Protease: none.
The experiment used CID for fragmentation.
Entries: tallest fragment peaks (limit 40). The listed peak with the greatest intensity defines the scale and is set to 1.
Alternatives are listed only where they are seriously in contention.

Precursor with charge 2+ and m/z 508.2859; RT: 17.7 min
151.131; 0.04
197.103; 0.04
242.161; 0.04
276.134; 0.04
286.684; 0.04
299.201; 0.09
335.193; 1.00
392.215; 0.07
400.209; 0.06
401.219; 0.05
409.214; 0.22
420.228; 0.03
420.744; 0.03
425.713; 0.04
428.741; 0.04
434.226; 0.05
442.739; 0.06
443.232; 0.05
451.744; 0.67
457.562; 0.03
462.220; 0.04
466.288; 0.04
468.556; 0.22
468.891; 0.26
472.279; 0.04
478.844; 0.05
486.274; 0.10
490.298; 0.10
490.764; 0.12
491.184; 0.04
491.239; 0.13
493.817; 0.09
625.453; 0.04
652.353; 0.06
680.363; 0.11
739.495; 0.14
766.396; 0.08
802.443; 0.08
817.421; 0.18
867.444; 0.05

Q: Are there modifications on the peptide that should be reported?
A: No reportable modification.

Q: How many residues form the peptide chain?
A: The peptide has 9 residues.

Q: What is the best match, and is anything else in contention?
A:
1) GRLRADNTL (99%)

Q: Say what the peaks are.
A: b2-NH3 (197.103) | b4²⁺ (242.161) | b6²⁺ (335.193) | b7²⁺ (392.215) | b8-NH3²⁺ (434.226) | b8²⁺ (442.739) | y4 (462.220) | b4-NH3 (466.288) | b6-NH3 (652.353) | b7-NH3 (766.396) | y7 (802.443) | b8-NH3 (867.444)

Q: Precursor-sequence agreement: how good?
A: Theoretical m/z 508.2858; mass error +0.2 ppm.